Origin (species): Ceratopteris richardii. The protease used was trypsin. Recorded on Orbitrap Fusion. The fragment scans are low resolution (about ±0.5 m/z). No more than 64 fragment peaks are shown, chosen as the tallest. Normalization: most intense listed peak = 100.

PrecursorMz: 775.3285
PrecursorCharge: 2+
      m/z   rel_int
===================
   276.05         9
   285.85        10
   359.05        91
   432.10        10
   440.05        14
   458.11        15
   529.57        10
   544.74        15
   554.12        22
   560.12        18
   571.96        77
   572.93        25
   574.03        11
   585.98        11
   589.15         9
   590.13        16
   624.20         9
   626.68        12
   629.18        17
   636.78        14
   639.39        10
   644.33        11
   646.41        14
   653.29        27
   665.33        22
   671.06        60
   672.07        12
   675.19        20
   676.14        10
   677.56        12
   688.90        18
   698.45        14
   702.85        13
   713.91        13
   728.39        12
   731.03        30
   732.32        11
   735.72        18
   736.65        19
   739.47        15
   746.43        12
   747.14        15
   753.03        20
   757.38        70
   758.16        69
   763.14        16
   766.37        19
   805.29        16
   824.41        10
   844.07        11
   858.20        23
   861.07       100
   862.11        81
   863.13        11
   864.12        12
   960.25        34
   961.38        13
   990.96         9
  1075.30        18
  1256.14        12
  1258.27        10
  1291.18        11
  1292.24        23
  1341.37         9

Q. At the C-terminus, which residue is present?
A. K, lysine.

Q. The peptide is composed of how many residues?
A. Its length is 14 residues.

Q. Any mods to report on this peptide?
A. No, none to report.

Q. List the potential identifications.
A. {"EESEDVGEDGNIEK": "99%"}

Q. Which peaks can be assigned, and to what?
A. 276.05 [y2], 560.12 [y5], 571.96 [b5-H2O], 572.93 [b5-H2O isotope], 590.13 [b5], 646.41 [y12++], 671.06 [b6-H2O], 672.07 [b6-H2O isotope], 675.19 [y6], 676.14 [y6 isotope], 766.37 [p-H2O++], 861.07 [y8], 960.25 [y9], 961.38 [y9 isotope], 1075.30 [y10]

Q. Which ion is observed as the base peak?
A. The identity of the m/z 861.07 peak is y8: the last 8 residues (GEDGNIEK), charge 1+.

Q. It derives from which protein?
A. Uncharacterized protein (KP509_04G044700, A0A8T2USI5), residues 22 to 35.

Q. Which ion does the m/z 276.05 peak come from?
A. m/z 276.05 is due to y2, that is, the last 2 residues (EK), charge 1+.

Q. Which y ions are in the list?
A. y2, y5, y6, y8, y9, y10 and y12.